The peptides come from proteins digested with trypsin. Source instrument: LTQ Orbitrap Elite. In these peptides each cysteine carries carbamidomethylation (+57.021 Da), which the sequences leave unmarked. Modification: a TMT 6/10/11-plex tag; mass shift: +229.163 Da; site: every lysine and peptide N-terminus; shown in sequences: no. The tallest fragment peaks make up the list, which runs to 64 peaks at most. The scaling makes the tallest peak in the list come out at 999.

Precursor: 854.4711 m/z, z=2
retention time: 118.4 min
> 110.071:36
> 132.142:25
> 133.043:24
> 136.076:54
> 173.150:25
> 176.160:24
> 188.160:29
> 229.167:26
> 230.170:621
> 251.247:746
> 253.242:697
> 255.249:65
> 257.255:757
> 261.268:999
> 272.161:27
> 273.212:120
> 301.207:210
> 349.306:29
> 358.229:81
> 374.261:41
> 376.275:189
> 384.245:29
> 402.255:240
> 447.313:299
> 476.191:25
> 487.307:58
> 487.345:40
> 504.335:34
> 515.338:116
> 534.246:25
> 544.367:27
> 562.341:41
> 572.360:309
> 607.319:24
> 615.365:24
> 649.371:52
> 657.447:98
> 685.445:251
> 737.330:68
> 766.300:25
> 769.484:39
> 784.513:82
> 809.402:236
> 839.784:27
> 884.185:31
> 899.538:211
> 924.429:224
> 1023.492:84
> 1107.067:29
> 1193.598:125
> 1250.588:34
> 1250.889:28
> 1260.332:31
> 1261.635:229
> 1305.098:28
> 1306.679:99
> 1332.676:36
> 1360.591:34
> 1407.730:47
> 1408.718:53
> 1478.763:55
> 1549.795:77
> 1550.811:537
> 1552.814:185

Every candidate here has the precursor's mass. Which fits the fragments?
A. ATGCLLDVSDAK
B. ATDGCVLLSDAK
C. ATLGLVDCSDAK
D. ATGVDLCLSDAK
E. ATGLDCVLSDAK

Option C. b and y ions that find a matching peak: 10 for A, 10 for B, 19 for C, 10 for D and 11 for E.

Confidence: 0.99
Peaks accounted for:
- 376.28: y1 +K
- 447.31: y2 +A
- 562.34: y3 +D
- 649.37: y4 +S
- 809.40: y5 +C
- 924.43: y6 +D
- 1023.49: y7 +V
- 1193.60: y9 +GL
- 1306.68: y10 +L
- 1407.73: y11 +T
- 301.21: b1 +A
- 402.26: b2 +T
- 515.34: b3 +L
- 572.36: b4 +G
- 685.45: b5 +L
- 784.51: b6 +V
- 899.54: b7 +D
- 1261.64: b10 +CSD
- 1332.68: b11 +A
- 384.25: b2-H2O
- 273.21: a1
- 374.26: a2
- 487.35: a3
- 544.37: a4
- 657.45: a5
- 272.16: int(TLG)
- 133.04: Imm-C(cam)
- 230.17: tag ion